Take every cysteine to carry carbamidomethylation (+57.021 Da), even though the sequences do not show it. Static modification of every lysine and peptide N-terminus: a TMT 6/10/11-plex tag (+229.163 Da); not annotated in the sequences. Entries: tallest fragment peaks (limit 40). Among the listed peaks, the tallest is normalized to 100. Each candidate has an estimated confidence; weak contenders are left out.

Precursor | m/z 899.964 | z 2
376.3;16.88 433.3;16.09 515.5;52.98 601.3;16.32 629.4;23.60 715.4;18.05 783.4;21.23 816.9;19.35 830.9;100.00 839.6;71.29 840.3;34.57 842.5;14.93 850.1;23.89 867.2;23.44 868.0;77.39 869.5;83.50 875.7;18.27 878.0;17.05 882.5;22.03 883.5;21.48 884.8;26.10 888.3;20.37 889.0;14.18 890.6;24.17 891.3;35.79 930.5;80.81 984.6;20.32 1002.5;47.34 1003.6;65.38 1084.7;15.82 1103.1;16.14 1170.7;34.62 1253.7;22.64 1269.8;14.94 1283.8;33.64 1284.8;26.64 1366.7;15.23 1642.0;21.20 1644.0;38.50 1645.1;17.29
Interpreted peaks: 376.3 y1+ +K, 433.3 y2+ +G, 869.5 y5+ +CYL, 984.6 y6+ +D, 1170.7 y7+ +W, 1269.8 y8+ +V, 629.4 b4+, 930.5 b6+ +WD, 1253.7 b8+ +CY, 1366.7 b9+ +L, 601.3 a4+, 891.3 p-H2O++
Rank 1: EGNVWDCYLGK (99%)
Mods: only the fixed ones
Monoisotopic mass: 1797.9126 Da
Intensity explained: 30%
Bonds covered: 7 of 10
Protein match: NADH-dependent butanol dehydrogenase A (PAPYR_276, A0ABQ8UVA6)
Taxon: Paratrimastix pyriformis
Specificity: one end was not made by the enzyme

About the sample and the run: The analysed material came from Paratrimastix pyriformis. Enzymatic digestion was performed using trypsin. How were the spectra acquired? On Orbitrap Fusion, using CID. Low-resolution MS/MS; allow 0.5 m/z on fragment masses.